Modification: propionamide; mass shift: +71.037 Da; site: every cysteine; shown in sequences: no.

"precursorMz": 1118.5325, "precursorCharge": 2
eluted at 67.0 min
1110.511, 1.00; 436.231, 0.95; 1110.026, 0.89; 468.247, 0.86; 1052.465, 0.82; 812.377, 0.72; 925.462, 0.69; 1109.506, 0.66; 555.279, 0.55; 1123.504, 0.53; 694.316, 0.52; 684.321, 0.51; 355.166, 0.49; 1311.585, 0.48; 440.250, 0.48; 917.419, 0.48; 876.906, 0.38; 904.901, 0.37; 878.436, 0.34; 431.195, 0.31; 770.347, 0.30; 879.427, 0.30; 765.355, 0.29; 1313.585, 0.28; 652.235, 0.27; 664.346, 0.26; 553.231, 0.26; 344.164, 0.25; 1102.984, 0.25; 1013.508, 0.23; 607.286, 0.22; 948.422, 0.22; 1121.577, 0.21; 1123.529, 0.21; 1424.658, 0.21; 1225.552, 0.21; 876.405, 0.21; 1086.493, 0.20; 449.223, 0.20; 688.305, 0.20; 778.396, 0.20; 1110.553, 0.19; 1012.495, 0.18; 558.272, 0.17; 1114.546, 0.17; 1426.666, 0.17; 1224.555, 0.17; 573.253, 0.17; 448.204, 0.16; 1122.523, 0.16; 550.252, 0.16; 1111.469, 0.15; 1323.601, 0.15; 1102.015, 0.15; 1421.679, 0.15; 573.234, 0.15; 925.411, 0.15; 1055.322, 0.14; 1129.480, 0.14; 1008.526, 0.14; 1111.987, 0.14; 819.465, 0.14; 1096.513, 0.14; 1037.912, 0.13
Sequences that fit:
* PAADLSEQISTAGTEASGTGNMK - 99%
Mass error: +8.0 ppm; Explained intensity: 43%; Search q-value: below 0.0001; Precursor neutral mass: 2235.050 Da; Peptide ends: one end was not made by the enzyme; Order not shown by the fragments: P1-D4, G13-E15, G18-T19, G20-K23
Peak annotations: 355.166 = b4+; 440.250 = a5+; 449.223 = y4+; 468.247 = b5+; 555.279 = b6+; 607.286 = y6+; 684.321 = b7+; 694.316 = y7+; 765.355 = y8+; 812.377 = b8+; 925.462 = b9+; 1012.495 = b10+; 1052.465 = y11+; 1096.513 = b11-NH3+; 1109.506 = precursor-H2O++; 1123.504 = y12+; 1224.555 = y13+; 1225.552 = y13+ M+1; 1311.585 = y14+; 1424.658 = y15+

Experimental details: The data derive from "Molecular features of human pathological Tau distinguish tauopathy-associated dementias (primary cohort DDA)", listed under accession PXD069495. Species of origin: Homo sapiens. The sample: material: cerebral cortex; clinical group: Alzheimer disease; extract: sarkosyl-insoluble fraction. The sample was digested using trypsin. Analysis was carried out on timsTOF Pro.